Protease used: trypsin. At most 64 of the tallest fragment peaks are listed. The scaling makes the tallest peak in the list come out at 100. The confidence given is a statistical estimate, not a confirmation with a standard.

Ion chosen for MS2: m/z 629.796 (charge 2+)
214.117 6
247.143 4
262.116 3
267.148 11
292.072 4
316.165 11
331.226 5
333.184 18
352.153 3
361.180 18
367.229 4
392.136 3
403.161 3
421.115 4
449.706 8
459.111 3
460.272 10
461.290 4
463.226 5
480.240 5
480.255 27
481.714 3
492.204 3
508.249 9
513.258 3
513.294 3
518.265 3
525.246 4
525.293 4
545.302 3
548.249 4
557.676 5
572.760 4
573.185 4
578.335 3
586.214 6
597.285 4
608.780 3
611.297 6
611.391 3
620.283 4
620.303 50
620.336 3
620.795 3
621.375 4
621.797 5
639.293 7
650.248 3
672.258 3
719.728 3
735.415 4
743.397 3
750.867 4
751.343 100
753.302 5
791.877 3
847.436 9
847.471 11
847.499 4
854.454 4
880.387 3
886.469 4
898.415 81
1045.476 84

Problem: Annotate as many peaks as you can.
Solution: 331.23 [y(3)], 460.27 [y(4)], 620.30 [y(5)], 751.34 [y(6)], 898.42 [y(7)], 449.71 [y(7)^2], 1045.48 [y(8)], 214.12 [b(3)], 361.18 [b(4)], 508.25 [b(5)], 639.29 [b(6)], 880.39 [y(7)-18], 480.26 [a(5)], 611.30 [a(6)], 620.80 [precursor-18^2], 247.14 [int(VF)], 403.16 [int(C(+57.02)EL)], 421.12 [int(MC(+57.02)E)], 525.25 [int(VFFM)], 586.21 [int(FFMC(+57.02))]

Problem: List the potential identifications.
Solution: GGVFFMC(+57.02)ELAK
Estimated probability: 99%

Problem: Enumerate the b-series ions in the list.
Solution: b3, b4, b5 and b6.

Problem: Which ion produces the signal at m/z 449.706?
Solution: The annotation at m/z 449.706 is y(7)^2, which stands for the last 7 residues (FMCELAK), charge 2+.